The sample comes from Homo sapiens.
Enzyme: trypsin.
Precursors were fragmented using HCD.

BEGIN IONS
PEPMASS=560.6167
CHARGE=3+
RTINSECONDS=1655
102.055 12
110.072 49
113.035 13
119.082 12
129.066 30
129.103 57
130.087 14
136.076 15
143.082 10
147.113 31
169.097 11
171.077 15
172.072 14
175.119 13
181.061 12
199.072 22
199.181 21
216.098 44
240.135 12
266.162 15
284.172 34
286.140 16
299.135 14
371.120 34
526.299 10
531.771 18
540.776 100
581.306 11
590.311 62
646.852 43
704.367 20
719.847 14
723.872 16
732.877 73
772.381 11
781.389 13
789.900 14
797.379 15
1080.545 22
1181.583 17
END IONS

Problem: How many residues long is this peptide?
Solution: Length: 15 residues.

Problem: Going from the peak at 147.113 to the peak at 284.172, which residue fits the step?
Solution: A gap of 137.059 fits histidine (H), residue mass 137.059.

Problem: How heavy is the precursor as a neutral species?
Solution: Neutral mass = 3 × (m/z − 1.00728) = 1678.828 Da.

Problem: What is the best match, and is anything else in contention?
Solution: TNGDIVPERGDIEHK
Est. probability: 99%
Next best: nothing close

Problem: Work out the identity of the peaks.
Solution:
mz,ion
147.113,y1
284.172,y2
526.299,y4
1080.545,y9
540.776,y9++
590.311,y10++
646.852,y11++
704.367,y12++
732.877,y13++
789.900,y14++
216.098,b2
129.103,y1-H2O
130.087,y1-NH3
266.162,y2-H2O
531.771,y9-H2O++
581.306,y10-H2O++
723.872,y13-H2O++
781.389,y14-NH3++
199.072,b2-NH3
371.120,b4-NH3
172.072,int NG
286.140,int GDI
102.055,imm E
110.072,imm H

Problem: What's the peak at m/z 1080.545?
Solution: Ion: y9. m/z: 1080.545. Corresponds to the last 9 residues (PERGDIEHK), charge 1+.

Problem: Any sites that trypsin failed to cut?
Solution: 1 missed: after R9.

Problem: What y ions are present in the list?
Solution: y1, y2, y4, y9, y10, y11, y12, y13 and y14.